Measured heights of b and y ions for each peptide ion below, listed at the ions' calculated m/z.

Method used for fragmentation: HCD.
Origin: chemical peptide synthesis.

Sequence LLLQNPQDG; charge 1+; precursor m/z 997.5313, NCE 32
[
227.18  29.0 "b(2)"
319.12  10.0 "y(3)"
340.26  10.0 "b(3)"
416.18  100.0 "y(4)"
468.32  7.0 "b(4)"
530.22  19.0 "y(5)"
582.36  12.0 "b(5)"
]

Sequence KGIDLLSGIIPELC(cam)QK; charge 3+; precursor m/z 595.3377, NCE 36
[
147.11  3.0 "y(1)"
275.17  6.0 "y(2)"
299.21  2.0 "b(3)"
387.69  40.0 "y(6)++"
414.23  6.0 "b(4)"
435.20  20.0 "y(3)"
527.32  14.0 "b(5)"
548.29  28.0 "y(4)"
640.40  11.0 "b(6)"
677.33  17.0 "y(5)"
727.43  4.0 "b(7)"
774.38  100.0 "y(6)"
784.46  53.0 "b(8)"
887.47  4.0 "y(7)"
897.54  53.0 "b(9)"
1010.62  5.0 "b(10)"
]

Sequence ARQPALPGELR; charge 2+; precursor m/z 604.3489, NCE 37
[
175.12  73.0 "y(1)"
228.15  45.0 "b(2)"
288.20  100.0 "y(2)"
319.19  2.0 "b(6)++"
356.20  17.0 "b(3)"
396.23  2.0 "b(8)++"
417.25  2.0 "y(3)"
426.75  3.0 "y(8)++"
460.75  22.0 "b(9)++"
474.27  3.0 "y(4)"
524.29  10.0 "b(5)"
568.83  2.0 "y(10)++"
571.32  56.0 "y(5)"
637.38  49.0 "b(6)"
684.40  12.0 "y(6)"
755.44  11.0 "y(7)"
791.45  13.0 "b(8)"
852.49  89.0 "y(8)"
920.49  83.0 "b(9)"
980.55  31.0 "y(9)"
1033.58  8.0 "b(10)"
]

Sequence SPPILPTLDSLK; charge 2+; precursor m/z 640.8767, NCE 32
[
147.11  3.0 "y(1)"
185.09  36.0 "b(2)"
282.14  14.0 "b(3)"
347.23  6.0 "y(3)"
387.22  1.0 "y(7)++"
395.23  13.0 "b(4)"
443.77  2.0 "y(8)++"
462.26  4.0 "y(4)"
508.31  13.0 "b(5)"
548.83  11.0 "y(10)++"
575.34  4.0 "y(5)"
597.36  42.0 "y(11)++"
676.39  3.0 "y(6)"
773.44  83.0 "y(7)"
886.52  32.0 "y(8)"
999.61  14.0 "y(9)"
1096.66  100.0 "y(10)"
]

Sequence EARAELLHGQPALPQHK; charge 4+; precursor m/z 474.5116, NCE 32
[
147.11  1.0 "y(1)"
255.15  7.0 "y(4)++"
284.17  13.0 "y(2)"
369.20  1.0 "b(10)+++"
395.73  1.0 "y(7)++"
412.23  2.0 "y(3)"
460.75  5.0 "b(8)++"
489.26  9.0 "b(9)++"
509.28  39.0 "y(4)"
553.29  100.0 "b(10)++"
557.27  2.0 "b(5)"
601.82  6.0 "b(11)++"
622.37  6.0 "y(5)"
637.34  23.0 "b(12)++"
670.35  2.0 "b(6)"
783.44  6.0 "b(7)"
920.49  2.0 "b(8)"
977.52  2.0 "b(9)"
1105.57  1.0 "b(10)"
]

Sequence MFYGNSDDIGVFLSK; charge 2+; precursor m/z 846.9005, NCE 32
[
147.11  27.0 "y(1)"
234.14  81.0 "y(2)"
279.12  100.0 "b(2)"
347.23  36.0 "y(3)"
442.18  19.0 "b(3)"
494.30  94.0 "y(4)"
499.20  4.0 "b(4)"
593.37  16.0 "y(5)"
650.39  90.0 "y(6)"
763.47  41.0 "y(7)"
781.38  6.0 "y(14)++"
878.50  29.0 "y(8)"
993.53  33.0 "y(9)"
1080.56  55.0 "y(10)"
1194.60  30.0 "y(11)"
1251.62  92.0 "y(12)"
1414.68  44.0 "y(13)"
]

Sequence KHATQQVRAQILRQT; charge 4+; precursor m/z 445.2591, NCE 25
[
219.63  7.1 "b(4)++"
283.66  14.3 "b(5)++"
337.20  7.1 "b(3)"
347.69  14.3 "b(6)++"
383.55  28.6 "b(10)+++"
404.23  42.8 "y(3)"
493.30  28.6 "y(8)++"
517.31  50.0 "y(4)"
542.83  71.4 "y(9)++"
550.64  7.1 "y(14)+++"
566.30  21.4 "b(5)"
574.82  42.8 "b(10)++"
606.86  100.0 "y(10)++"
630.39  7.1 "y(5)"
631.36  14.3 "b(11)++"
670.89  14.3 "y(11)++"
]

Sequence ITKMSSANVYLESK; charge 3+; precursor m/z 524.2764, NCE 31
[
147.11  8.0 "y(1)"
215.14  14.0 "b(2)"
234.14  47.0 "y(2)"
238.64  1.0 "y(4)++"
320.17  7.0 "y(5)++"
343.23  2.0 "b(3)"
360.19  2.0 "b(7)++"
363.19  23.0 "y(3)"
369.71  2.0 "y(6)++"
417.21  9.0 "b(8)++"
466.75  3.0 "b(9)++"
474.27  4.0 "b(4)"
476.27  68.0 "y(4)"
561.31  3.0 "b(5)"
639.33  100.0 "y(5)"
648.34  6.0 "b(6)"
678.85  10.0 "y(12)++"
719.38  13.0 "b(7)"
729.37  12.0 "y(13)++"
738.40  22.0 "y(6)"
833.42  27.0 "b(8)"
852.45  12.0 "y(7)"
923.48  2.0 "y(8)"
932.49  5.0 "b(9)"
1010.52  2.0 "y(9)"
1097.55  5.0 "y(10)"
1228.59  6.0 "y(11)"
]

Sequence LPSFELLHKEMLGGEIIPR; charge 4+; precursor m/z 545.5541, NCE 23
[
175.12  20.0 "y(1)"
193.13  2.0 "y(3)++"
211.14  13.0 "b(2)"
249.67  17.0 "y(4)++"
272.17  60.0 "y(2)"
342.71  3.0 "y(6)++"
385.26  68.0 "y(3)"
460.59  3.0 "y(12)+++"
469.26  2.0 "b(8)++"
480.26  6.0 "b(12)+++"
493.28  2.0 "y(9)++"
498.34  53.0 "y(4)"
499.27  4.0 "b(13)+++"
561.29  56.0 "b(15)+++"
574.29  3.0 "b(5)"
598.99  19.0 "b(16)+++"
621.85  2.0 "y(11)++"
627.38  7.0 "y(5)"
657.02  52.0 "y(17)+++"
663.35  10.0 "b(11)++"
684.40  8.0 "y(6)"
687.37  8.0 "b(6)"
689.37  100.0 "y(18)+++"
690.38  72.0 "y(12)++"
719.89  14.0 "b(12)++"
741.43  18.0 "y(7)"
748.40  12.0 "b(13)++"
776.91  11.0 "b(14)++"
841.43  75.0 "b(15)++"
897.98  27.0 "b(16)++"
]

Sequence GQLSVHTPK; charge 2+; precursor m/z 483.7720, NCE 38
[
147.11  12.0 "y(1)"
186.09  100.0 "b(2)"
241.64  2.0 "y(4)++"
244.17  39.0 "y(2)"
291.17  2.0 "y(5)++"
299.17  6.0 "b(3)"
334.69  4.0 "y(6)++"
345.21  25.0 "y(3)"
386.20  1.0 "b(4)"
391.23  4.0 "y(7)++"
482.27  12.0 "y(4)"
581.34  7.0 "y(5)"
622.33  1.0 "b(6)"
668.37  30.0 "y(6)"
781.46  16.0 "y(7)"
]

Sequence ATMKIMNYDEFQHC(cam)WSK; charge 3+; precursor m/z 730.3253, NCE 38
[
147.11  57.9 "y(1)"
173.09  47.4 "b(2)"
234.14  76.3 "y(2)"
420.22  48.7 "y(3)"
432.23  18.4 "b(4)"
496.72  6.6 "y(7)++"
545.31  44.7 "b(5)"
561.25  3.9 "y(8)++"
580.25  100.0 "y(4)"
676.35  18.4 "b(6)"
700.29  17.1 "y(10)++"
717.31  98.7 "y(5)"
790.40  15.8 "b(7)"
845.37  22.4 "y(6)"
943.42  5.3 "y(14)++"
992.44  29.0 "y(7)"
1068.49  3.9 "b(9)"
1121.48  19.7 "y(8)"
1236.51  23.7 "y(9)"
1399.57  7.9 "y(10)"
]

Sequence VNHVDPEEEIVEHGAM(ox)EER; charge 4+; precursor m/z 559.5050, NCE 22
[
283.14  9.6 "b(5)++"
304.16  3.8 "y(2)"
331.67  9.6 "b(6)++"
351.18  3.8 "b(3)"
358.49  3.8 "y(9)+++"
396.19  46.1 "b(7)++"
423.18  11.5 "y(7)++"
433.20  5.8 "y(3)"
439.20  3.8 "y(11)+++"
450.25  5.8 "b(4)"
460.71  38.5 "b(8)++"
482.22  5.8 "y(12)+++"
487.70  21.2 "y(8)++"
525.23  34.6 "b(9)++"
537.24  100.0 "y(9)++"
557.58  38.5 "y(14)+++"
565.27  55.8 "b(5)"
581.77  7.7 "b(10)++"
593.78  80.8 "y(10)++"
595.92  1.9 "y(15)+++"
658.30  82.7 "y(11)++"
662.33  9.6 "b(6)"
708.30  7.7 "y(6)"
712.65  1.9 "y(18)+++"
722.82  90.4 "y(12)++"
787.34  5.8 "y(13)++"
791.37  30.8 "b(7)"
835.87  3.8 "y(14)++"
845.36  1.9 "y(7)"
920.41  11.5 "b(8)"
1049.45  15.4 "b(9)"
]